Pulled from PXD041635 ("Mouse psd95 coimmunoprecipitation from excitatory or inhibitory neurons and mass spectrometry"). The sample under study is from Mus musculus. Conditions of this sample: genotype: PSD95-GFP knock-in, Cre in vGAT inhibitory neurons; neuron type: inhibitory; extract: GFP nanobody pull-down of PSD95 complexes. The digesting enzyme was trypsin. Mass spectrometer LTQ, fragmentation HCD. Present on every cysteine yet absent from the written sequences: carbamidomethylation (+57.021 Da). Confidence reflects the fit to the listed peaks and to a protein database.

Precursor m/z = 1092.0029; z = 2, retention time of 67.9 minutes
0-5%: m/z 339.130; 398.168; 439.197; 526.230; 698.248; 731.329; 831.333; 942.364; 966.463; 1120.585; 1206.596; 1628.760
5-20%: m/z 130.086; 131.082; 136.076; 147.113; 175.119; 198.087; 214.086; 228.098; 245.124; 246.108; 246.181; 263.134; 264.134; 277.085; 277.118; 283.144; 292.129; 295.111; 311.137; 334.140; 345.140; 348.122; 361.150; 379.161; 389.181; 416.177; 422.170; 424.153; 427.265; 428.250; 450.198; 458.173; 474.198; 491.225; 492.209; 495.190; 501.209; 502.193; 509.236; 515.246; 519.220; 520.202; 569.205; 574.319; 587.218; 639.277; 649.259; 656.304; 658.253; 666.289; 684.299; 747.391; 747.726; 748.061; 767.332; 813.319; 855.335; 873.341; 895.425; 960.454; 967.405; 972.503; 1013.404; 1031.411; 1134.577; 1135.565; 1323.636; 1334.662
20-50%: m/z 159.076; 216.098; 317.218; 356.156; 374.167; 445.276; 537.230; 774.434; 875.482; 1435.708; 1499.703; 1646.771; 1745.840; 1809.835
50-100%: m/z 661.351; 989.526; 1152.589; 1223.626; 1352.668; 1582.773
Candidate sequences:
  SASQYFM(ox)EAYNTISEQAVK [0.99]
Mass error: +1.1 ppm
Share of listed intensity explained: 85%
Bonds covered: 17 of 18
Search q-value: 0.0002
From protein: Disks large-associated protein 1 (Dlgap1, Q9D415)
Annotation: y1-NH3 (130.086), a2 (131.082), imm. Y (136.076), y1 (147.113), b2 (159.076), internal SQ-H2O (198.087), internal SQ (216.098), b3-H2O (228.098), b3 (246.108), y2 (246.181), internal QY-CO (264.134), internal M(ox)E (277.085), internal YF-CO (283.144), internal QY (292.129), internal FM(ox) (295.111), internal YF (311.137), y3 (317.218), internal SEQ (345.140), internal M(ox)EA (348.122), b4-H2O (356.156), internal SQY-H2O (361.150), b4 (374.167), internal SQY (379.161), internal SEQA (416.177), internal FM(ox)E (424.153), y4-H2O (427.265), y4-NH3 (428.250), internal QYF (439.197), y4 (445.276), internal ASQY (450.198), internal YFM(ox) (458.173), internal FM(ox)EA (495.190), a5 (509.236), b5-H2O (519.220), b5-NH3 (520.202), internal SQYF (526.230), b5 (537.230), y5 (574.319), internal YFM(ox)E (587.218), a6 (656.304), y6 (661.351), b6-H2O (666.289), b6 (684.299), b7-CH4SO (767.332), y7 (774.434), b7-H2O (813.319), b7 (831.333), y8 (875.482), b8-H2O (942.364), y9-NH3 (972.503), y9 (989.526), b9-H2O (1013.404), b9 (1031.411), y10-H2O (1134.577), y10-NH3 (1135.565), y10 (1152.589), y11-NH3 (1206.596), y11 (1223.626), y12-H2O (1334.662), y12 (1352.668), y13-CH4SO (1435.708), y13 (1499.703), y14-CH4SO (1582.773), y14-H2O (1628.760), y14 (1646.771), y15-CH4SO (1745.840), y15 (1809.835)